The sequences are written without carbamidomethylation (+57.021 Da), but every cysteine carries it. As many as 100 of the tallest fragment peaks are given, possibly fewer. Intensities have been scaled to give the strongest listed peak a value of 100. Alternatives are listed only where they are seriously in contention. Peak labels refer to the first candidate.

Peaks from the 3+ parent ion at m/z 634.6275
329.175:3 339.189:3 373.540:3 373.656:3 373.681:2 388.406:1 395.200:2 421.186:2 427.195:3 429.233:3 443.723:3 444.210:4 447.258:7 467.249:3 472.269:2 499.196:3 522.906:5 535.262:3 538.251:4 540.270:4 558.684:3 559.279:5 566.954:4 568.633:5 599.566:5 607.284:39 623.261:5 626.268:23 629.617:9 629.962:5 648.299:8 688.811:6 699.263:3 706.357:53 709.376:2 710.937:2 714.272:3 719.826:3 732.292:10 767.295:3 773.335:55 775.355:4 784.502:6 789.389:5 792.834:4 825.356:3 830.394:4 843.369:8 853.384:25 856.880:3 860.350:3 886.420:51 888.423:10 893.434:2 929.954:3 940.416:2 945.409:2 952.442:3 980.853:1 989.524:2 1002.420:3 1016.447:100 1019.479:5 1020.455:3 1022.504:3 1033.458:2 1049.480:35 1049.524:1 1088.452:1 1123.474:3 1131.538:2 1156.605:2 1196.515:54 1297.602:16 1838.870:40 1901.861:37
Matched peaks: y8 = 1016.447, b5 = 773.335, b8 = 1196.515, y6 = 706.357, b6 = 886.420, y5 = 607.284, precursor = 1901.861, b7 = 1049.480, y7 = 853.384, b4 = 626.268, b9++ = 648.299, y4 = 447.258, y7-CH4SO = 789.389, y7++ = 427.195, y7-CH4SO++ = 395.200, int. CFL = 421.186
Peptide: HK[Lactyl]QCFLYM[Oxidation]VCQTAK (prob. 90%)
Mods: lactylation on K2 and oxidation on M8
Calculated monoisotopic mass: 1900.8634 Da
Precursor error: -1.4 ppm
Share of listed intensity explained: 65%
Cleavages seen: 7 of 13
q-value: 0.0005
Species: Mus musculus
Precursor neutral mass: 1900.861 Da
Stretches of unproven order: H1-C4, Q11-K14

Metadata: The sample derives from Mus musculus. Sample conditions: material: kidney. enzyme=trypsin. The experiment used timsTOF Pro as its mass spectrometer. These are deconvoluted peaks, so an ion of higher charge, the precursor included, can appear at its 1+ m/z.